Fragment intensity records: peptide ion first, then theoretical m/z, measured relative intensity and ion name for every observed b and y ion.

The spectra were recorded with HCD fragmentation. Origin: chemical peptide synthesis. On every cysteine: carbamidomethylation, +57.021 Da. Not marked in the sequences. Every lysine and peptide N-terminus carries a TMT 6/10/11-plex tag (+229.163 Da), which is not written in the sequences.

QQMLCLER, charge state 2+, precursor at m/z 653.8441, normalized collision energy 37
175.119 1000 <y1>
304.162 60 <y2>
358.229 284 <b1>
417.246 75 <y3>
486.287 358 <b2>
577.276 75 <y4>
617.328 478 <b3>
690.360 90 <y5>
730.412 448 <b4>
821.401 134 <y6>
890.443 418 <b5>
949.459 284 <y7>
1003.527 119 <b6>
1132.569 254 <b7>

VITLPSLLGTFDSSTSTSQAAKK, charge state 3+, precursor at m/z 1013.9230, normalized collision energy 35
329.239 580 <b1>
376.276 550 <y1>
402.789 70 <y3++>
442.323 390 <b2>
502.337 80 <y5++>
543.370 780 <b3>
545.853 70 <y6++>
596.377 110 <y7++>
639.893 120 <y8++>
656.454 1000 <b4>
690.417 160 <y9++>
733.933 160 <y10++>
777.449 320 <y11++>
804.571 160 <y3>
834.962 120 <y12++>
840.539 260 <b6>
875.608 180 <y4>
908.496 100 <y13++>
953.623 280 <b7>
987.531 330 <y15++>
1003.666 130 <y5>
1044.073 140 <y16++>
1066.707 200 <b8>
1090.698 250 <y6>
1100.615 130 <y17++>
1191.746 170 <y7>
1192.657 980 <y19++>
1224.776 130 <b10>
1278.778 190 <y8>
1379.826 90 <y9>
1553.890 260 <y11>
1668.917 90 <y12>

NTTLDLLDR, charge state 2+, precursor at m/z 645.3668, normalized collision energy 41
175.119 1000 <y1>
290.146 80 <y2>
344.213 200 <b1>
403.230 60 <y3>
445.261 140 <b2>
516.314 630 <y4>
546.308 220 <b3>
631.341 40 <y5>
659.393 90 <b4>
744.425 30 <y6>
774.419 710 <b5>
845.473 40 <y7>
887.504 90 <b6>
946.520 40 <y8>
1000.588 10 <b7>
1115.615 50 <b8>

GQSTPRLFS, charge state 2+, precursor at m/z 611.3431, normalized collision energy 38
106.050 10 <y1>
253.118 170 <y2>
287.192 140 <b1>
415.250 200 <b2>
428.746 690 <b6++>
485.288 130 <b7++>
502.282 170 <b3>
522.303 10 <y4>
558.822 310 <b8++>
603.330 1000 <b4>
619.356 180 <y5>
700.383 20 <b5>
720.404 50 <y6>
807.436 100 <y7>
935.495 60 <y8>

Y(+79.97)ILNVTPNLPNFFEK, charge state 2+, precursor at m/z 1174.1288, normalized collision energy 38
376.276 480 <y1>
473.200 810 <b1>
505.318 280 <y2>
586.284 510 <b2>
652.387 240 <y3>
699.368 430 <b3>
799.455 180 <y4>
813.411 840 <b4>
912.479 460 <b5>
913.498 160 <y5>
1010.551 1000 <y6>
1013.527 140 <b6>
1123.635 160 <y7>
1224.623 70 <b8>
1237.678 60 <y8>
1334.731 450 <y9>
1337.707 50 <b9>
1435.778 150 <y10>
1534.847 30 <y11>
1648.890 30 <y12>
1761.974 20 <y13>

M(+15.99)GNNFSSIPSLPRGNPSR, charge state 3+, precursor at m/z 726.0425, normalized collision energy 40
175.119 1000 <y1>
262.151 34 <y2>
359.204 241 <y3>
377.206 86 <b1>
392.215 190 <y7++>
448.757 86 <y8++>
473.247 52 <y4>
530.268 310 <y5>
540.799 483 <y10++>
548.270 69 <b3>
597.341 155 <y11++>
640.857 172 <y12++>
662.313 345 <b4>
684.373 172 <y13++>
686.369 17 <y6>
757.907 121 <y14++>
783.422 138 <y7>
809.381 52 <b5>
814.929 86 <y15++>
871.950 86 <y16++>
896.413 52 <b6>
900.461 517 <y17++>
983.445 103 <b7>
1080.591 345 <y10>
1096.529 34 <b8>
1193.675 34 <y11>
1280.707 34 <y12>
1367.739 52 <y13>

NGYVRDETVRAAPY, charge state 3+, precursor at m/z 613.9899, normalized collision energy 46
182.081 80 <y1>
279.134 1000 <y2>
344.213 200 <b1>
350.171 40 <y3>
401.235 520 <b2>
410.237 70 <b5++>
467.751 170 <b6++>
532.272 170 <b7++>
564.298 500 <b3>
577.309 40 <y5>
582.796 200 <b8++>
632.330 140 <b9++>
638.836 10 <y11++>
663.366 140 <b4>
676.378 50 <y6>
748.878 10 <y13++>
777.425 90 <y7>
906.468 70 <y8>
1021.495 60 <y9>
1164.585 10 <b8>
1263.653 10 <b9>

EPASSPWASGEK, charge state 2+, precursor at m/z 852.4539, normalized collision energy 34
359.213 1000 <b1>
376.276 270 <y1>
456.266 60 <b2>
502.274 70 <y7++>
505.318 50 <y2>
527.303 110 <b3>
545.790 10 <y8++>
562.340 190 <y3>
614.335 170 <b4>
649.372 290 <y4>
673.351 230 <y11++>
701.367 230 <b5>
720.409 210 <y5>
906.488 50 <y6>
984.499 50 <b7>
1003.541 330 <y7>
1055.536 50 <b8>
1090.573 80 <y8>
1142.568 20 <b9>
1177.605 60 <y9>
1199.589 10 <b10>
1248.642 20 <y10>
1328.632 30 <b11>
1345.695 230 <y11>

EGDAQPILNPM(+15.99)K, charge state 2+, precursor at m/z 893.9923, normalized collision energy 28
359.213 150 <b1>
376.276 150 <y1>
416.234 30 <b2>
529.318 20 <y7++>
531.261 870 <b3>
602.298 200 <b4>
620.364 560 <y3>
730.357 1000 <b5>
734.407 280 <y4>
827.410 50 <b6>
847.491 170 <y5>
940.494 240 <b7>
960.575 30 <y6>
1053.578 290 <b8>
1057.628 480 <y7>
1167.621 440 <b9>
1185.686 50 <y8>
1256.723 310 <y9>
1428.772 40 <y11>

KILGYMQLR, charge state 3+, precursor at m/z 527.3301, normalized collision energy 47
175.119 1000 <y1>
288.203 110 <y2>
294.218 260 <b1++>
350.760 180 <b2++>
407.302 210 <b3++>
416.262 50 <y3>
435.812 600 <b4++>
517.344 290 <b5++>
547.302 50 <y4>
582.864 50 <b6++>
587.428 90 <b1>
700.512 30 <b2>
703.436 30 <b8++>
710.365 30 <y5>
767.387 140 <y6>
870.618 70 <b4>
880.471 100 <y7>
993.555 60 <y8>

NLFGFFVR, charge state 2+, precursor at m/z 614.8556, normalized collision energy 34
175.119 1000 <y1>
274.187 40 <y2>
344.213 390 <b1>
421.256 40 <y3>
457.297 230 <b2>
568.324 20 <y4>
604.366 140 <b3>
625.346 110 <y5>
661.387 230 <b4>
772.414 130 <y6>
808.456 290 <b5>
885.498 80 <y7>
955.524 220 <b6>
1054.592 110 <b7>

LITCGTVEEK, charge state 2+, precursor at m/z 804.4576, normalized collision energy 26
343.254 650 <b1>
376.276 210 <y1>
456.338 640 <b2>
505.318 180 <y2>
557.386 170 <b3>
634.361 340 <y3>
717.417 120 <b4>
875.486 140 <b6>
891.498 330 <y6>
974.554 170 <b7>
1051.529 530 <y7>
1103.597 330 <b8>
1152.577 1000 <y8>
1232.639 180 <b9>
1265.661 480 <y9>

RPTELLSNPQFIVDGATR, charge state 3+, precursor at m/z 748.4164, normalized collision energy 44
175.119 320 <y1>
193.639 10 <b1++>
276.167 40 <y2>
292.690 20 <b3++>
347.204 20 <y3>
357.211 360 <b4++>
386.271 200 <b1>
404.225 1000 <y4>
413.753 150 <b5++>
470.295 100 <b6++>
513.811 80 <b7++>
519.252 120 <y5>
570.832 110 <b8++>
584.372 20 <b3>
618.321 180 <y6>
683.388 20 <b10++>
713.414 250 <b4>
731.405 170 <y7>
826.498 130 <b5>
878.473 190 <y8>
939.582 50 <b6>
1006.532 40 <y9>
1026.615 50 <b7>
1103.584 70 <y10>
1140.657 130 <b8>
1217.627 10 <y11>

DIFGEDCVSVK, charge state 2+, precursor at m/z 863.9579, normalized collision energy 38
345.197 1000 <b1>
376.276 440 <y1>
458.281 290 <b2>
475.344 120 <y2>
562.376 220 <y3>
605.350 150 <b3>
661.445 40 <y4>
662.371 70 <b4>
791.414 60 <b5>
821.475 80 <y5>
906.441 160 <b6>
936.502 30 <y6>
1065.545 10 <y7>
1066.471 70 <b7>
1122.566 30 <y8>
1165.540 30 <b8>
1252.572 30 <b9>
1269.635 30 <y9>
1382.719 10 <y10>